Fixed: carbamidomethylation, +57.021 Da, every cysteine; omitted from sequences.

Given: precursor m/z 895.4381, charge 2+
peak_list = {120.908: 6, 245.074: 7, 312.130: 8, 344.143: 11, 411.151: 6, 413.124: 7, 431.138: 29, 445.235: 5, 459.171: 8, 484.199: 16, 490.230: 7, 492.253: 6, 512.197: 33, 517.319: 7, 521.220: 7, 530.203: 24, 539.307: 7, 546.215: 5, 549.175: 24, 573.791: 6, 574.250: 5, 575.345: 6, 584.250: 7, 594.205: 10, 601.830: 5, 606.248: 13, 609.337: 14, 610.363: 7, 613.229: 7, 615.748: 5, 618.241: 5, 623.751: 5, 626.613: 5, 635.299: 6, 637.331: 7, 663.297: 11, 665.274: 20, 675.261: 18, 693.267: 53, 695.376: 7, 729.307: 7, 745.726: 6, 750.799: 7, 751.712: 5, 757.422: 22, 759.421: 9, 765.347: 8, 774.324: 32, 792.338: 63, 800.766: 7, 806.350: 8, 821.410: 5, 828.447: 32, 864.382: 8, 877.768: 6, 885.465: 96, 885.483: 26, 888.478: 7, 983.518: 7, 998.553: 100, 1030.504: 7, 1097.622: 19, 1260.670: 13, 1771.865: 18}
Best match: EGDEVYVLGAFAGLHGR (0.99)
Modified residues: none
Theoretical neutral mass: 1788.8795 Da
Mass error: -10.0 ppm
Explained intensity: 61%
Species: Bos taurus
Residues the ladder does not order: E1-E4, F11-A12, G13-R17
Labelled peaks: 245.074 is int. DE; 344.143 is int. DEV; 413.124 is b4-H2O; 431.138 is b4; 512.197 is b5-H2O; 530.203 is b5; 539.307 is y5; 665.274 is a6; 675.261 is b6-H2O; 693.267 is b6; 757.422 is y7; 774.324 is b7-H2O; 792.338 is b7; 828.447 is y8; 885.465 is y9; 998.553 is y10; 1097.622 is y11; 1260.670 is y12

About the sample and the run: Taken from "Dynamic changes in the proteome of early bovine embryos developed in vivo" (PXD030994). The sample material stems from Bos taurus. Protein digestion was performed with trypsin. Source instrument: timsTOF Pro.